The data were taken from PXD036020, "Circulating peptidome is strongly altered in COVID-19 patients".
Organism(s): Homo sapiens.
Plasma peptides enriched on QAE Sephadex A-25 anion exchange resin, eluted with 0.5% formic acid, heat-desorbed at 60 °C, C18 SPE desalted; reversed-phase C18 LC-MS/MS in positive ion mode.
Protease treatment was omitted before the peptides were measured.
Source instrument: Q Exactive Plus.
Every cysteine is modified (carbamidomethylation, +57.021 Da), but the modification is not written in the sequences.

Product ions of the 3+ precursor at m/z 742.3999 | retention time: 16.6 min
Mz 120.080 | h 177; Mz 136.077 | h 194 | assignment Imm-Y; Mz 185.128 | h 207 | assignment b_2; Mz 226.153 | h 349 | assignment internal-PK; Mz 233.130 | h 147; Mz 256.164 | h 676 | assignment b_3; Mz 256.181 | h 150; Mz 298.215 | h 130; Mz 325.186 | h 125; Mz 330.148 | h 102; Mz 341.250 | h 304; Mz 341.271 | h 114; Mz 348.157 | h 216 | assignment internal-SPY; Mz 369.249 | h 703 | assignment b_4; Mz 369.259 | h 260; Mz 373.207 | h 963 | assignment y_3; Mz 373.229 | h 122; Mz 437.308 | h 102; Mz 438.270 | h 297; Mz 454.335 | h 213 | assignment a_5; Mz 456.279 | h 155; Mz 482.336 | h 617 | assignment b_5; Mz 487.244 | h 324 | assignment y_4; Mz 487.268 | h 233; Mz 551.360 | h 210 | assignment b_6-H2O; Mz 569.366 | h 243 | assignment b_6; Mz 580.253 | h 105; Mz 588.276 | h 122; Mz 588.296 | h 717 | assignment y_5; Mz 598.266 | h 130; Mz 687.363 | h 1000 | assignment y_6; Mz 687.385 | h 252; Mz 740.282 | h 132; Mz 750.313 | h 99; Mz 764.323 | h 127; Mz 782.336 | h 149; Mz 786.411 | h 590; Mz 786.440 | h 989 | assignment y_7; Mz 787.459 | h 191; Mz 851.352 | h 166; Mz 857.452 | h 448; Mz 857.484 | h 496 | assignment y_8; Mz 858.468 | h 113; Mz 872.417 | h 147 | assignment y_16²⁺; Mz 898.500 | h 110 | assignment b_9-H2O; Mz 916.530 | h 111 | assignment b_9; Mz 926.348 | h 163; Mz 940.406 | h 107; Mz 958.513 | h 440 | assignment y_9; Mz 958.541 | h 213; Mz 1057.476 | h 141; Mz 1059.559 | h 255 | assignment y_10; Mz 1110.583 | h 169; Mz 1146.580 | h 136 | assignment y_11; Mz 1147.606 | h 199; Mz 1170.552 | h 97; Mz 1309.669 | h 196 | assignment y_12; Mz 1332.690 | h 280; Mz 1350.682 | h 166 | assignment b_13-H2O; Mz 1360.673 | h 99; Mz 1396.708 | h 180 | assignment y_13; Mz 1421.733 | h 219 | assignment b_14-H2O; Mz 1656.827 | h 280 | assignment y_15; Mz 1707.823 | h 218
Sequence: IAALLSPYSYSTTAVVTNPKE
Confidence: high, 99%
Close rivals: none found
Mods: none; Monoisotopic mass: 2224.1627 Da; Precursor mass error: +6.8 ppm; Backbone bonds with an ion: 16 of 20; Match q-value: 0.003; Source protein: Transthyretin (TTR, P02766); Position in protein: 127-147; Observed mass: 2224.178 Da; Order taken from the database: I1-A2, P7-Y8, P19-E21